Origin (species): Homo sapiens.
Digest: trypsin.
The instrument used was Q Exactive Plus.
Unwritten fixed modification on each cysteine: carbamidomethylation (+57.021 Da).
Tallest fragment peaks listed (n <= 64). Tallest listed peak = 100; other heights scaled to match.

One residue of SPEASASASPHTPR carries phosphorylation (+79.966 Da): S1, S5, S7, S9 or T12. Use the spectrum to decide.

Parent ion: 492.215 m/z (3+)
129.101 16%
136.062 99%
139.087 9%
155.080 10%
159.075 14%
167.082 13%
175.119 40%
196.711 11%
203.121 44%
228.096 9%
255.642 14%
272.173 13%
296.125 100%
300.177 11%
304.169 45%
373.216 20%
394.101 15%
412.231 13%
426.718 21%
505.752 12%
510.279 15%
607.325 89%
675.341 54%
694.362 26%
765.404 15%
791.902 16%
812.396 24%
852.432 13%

The residue carrying it is S1: S[+79.9663]PEASASASPHTPR. Compatible with b3 at 394.101 and y10²⁺ at 505.752: S1. Not compatible: S5. Looking at b3 at 394.101, y8²⁺ at 426.718 and y8 at 852.432, the match is with S1, not with S7. It is S1, and not S9, that fits b3 at 394.101, y8²⁺ at 426.718 and y6 at 694.362.

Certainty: 99%
What each peak is: 159.075 [int. AS], 167.082 [b2-H3PO4], 175.119 [y1], 255.642 [y4²⁺], 272.173 [y2], 296.125 [b3-H3PO4], 304.169 [y5²⁺], 373.216 [y3], 394.101 [b3], 426.718 [y8²⁺], 505.752 [y10²⁺], 510.279 [y4], 607.325 [y5], 694.362 [y6], 765.404 [y7], 852.432 [y8]